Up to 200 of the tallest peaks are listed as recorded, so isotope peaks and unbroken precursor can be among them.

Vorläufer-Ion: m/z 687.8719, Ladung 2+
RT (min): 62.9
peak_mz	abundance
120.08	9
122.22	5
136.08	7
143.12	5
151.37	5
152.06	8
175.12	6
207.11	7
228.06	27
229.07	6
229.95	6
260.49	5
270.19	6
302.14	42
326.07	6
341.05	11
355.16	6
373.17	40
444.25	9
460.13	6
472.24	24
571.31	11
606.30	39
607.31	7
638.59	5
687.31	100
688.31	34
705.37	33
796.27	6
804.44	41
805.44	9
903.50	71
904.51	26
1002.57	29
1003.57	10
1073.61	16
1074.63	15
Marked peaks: 175.12 y1; 606.30 y5; 705.37 y6; 804.44 y7; 903.50 y8; 1002.57 y9; 1073.61 y10; 302.14 b3; 373.17 b4; 472.24 b5; 571.31 b6; 355.16 b4-H2O; 444.25 a5; 607.31 y5 M+1; 805.44 y7 M+1; 904.51 y8 M+1; 1003.57 y9 M+1
Sequence: SDVAVVVVGTWSR
Match confidence: secure, 99%
Modifications: none; Formula: C61H99N17O19; Monoisotopic mass: 1373.7303 Da; Mass error: -0.8 ppm; Bonds covered: 7 of 12; Protein: beta-glucosidase (AO090701000274, Q2U8V9); Location: 497-509; Precursor neutral mass: 1373.729 Da; Order not fixed by the main ion series: S1-V3, G9-S12

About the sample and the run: The study covers Lathyrus oleraceus and Aspergillus oryzae RIB40. Aqueous extracts of colonized peas; SDC lysis, TCEP/CAA reduction-alkylation, Lys-C/trypsin digestion, C18 cleanup; nanoLC C18 85 min gradient, Orbitrap Exploris 480 DDA HCD, technical triplicates. Experimental condition: material: aqueous extract of colonized pea; time: 7 days; medium: whole yellow pea (solid-state fermentation). Proteins were proteolysed with trypsin. The measurements were made on Orbitrap Exploris 480.